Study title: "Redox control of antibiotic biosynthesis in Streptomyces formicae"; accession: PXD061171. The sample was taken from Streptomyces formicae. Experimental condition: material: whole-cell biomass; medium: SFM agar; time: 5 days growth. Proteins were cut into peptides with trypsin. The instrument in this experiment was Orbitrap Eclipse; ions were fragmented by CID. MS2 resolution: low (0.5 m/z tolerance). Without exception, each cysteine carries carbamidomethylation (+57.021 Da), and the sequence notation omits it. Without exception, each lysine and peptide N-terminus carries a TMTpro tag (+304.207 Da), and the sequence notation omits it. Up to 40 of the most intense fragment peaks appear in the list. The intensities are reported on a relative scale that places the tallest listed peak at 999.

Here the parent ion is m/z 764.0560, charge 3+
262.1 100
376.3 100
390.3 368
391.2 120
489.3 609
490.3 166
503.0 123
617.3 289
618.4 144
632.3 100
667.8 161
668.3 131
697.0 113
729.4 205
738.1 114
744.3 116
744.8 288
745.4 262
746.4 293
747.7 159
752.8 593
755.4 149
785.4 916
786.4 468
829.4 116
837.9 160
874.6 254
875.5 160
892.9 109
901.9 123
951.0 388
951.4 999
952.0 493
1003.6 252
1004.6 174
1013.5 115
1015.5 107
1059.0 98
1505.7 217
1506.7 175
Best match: AINGTLECNGGNPAQVQSR
Probability: 99%
Modifications: only the fixed ones; Precursor error: +0.2 ppm; Matched intensity: 62%; Backbone bonds with an ion: 10 of 18; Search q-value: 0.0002; From protein: Chitinase (KY5_7324c, A0A291QLA3); Position in protein: 256-274; Species: Streptomyces formicae; Precursor neutral mass: 2289.146 Da; Order not shown by the fragments: I2-L6, C8-N9, G11-N12, P13-A14, Q15-V16
Interpreted peaks:
262.1	y2
376.3	b1
390.3	y3
391.2	y3 iso1
489.3	y4 or b2
617.3	y5
618.4	y5 iso1
667.8	b10^2
744.3	b12-H2O^2 or b5-NH3
785.4	y7
786.4	y7 iso1
837.9	b14^2
874.6	b6
875.5	b6 iso1
901.9	y17^2 or b15^2
951.4	b16^2
1003.6	b7
1004.6	b7 iso1
1013.5	y10
1015.5	b17^2
1059.0	b18^2
1505.7	b12
1506.7	b12 iso1